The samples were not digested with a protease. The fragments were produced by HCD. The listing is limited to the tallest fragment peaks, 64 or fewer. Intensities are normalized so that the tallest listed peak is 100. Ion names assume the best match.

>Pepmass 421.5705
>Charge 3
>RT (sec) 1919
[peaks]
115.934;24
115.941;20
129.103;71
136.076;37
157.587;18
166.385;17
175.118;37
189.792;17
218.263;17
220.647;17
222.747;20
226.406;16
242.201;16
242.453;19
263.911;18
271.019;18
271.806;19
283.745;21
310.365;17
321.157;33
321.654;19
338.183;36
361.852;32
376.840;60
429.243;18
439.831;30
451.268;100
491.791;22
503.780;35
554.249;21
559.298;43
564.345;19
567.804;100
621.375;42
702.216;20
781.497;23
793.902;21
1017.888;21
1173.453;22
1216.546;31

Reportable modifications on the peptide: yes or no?
The answer is no.

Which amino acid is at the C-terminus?
That is arginine (R).

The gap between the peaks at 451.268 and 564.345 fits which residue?
A residue mass of 113.084, that of leucine or isoleucine (L/I), matches the observed gap of 113.077.

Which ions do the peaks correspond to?
175.118: y1; 338.183: y2; 451.268: y3; 564.345: y4; 621.375: y5; 503.780: y8 2+; 567.804: y9 2+; 321.157: y2-NH3; 559.298: y9-NH3 2+; 136.076: immonium Y

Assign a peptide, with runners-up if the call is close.
KQRNDGIIYR
Est. probability: 0.99

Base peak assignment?
The peak at m/z 451.268 is assigned to y3, which represents the last 3 residues (IYR), charge 1+.

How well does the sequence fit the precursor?
The calculated m/z equals 421.5703; accordingly, the error equals +0.4 ppm.

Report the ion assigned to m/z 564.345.
The signal at m/z 564.345 is annotated y4: the last 4 residues (IIYR), charge 1+.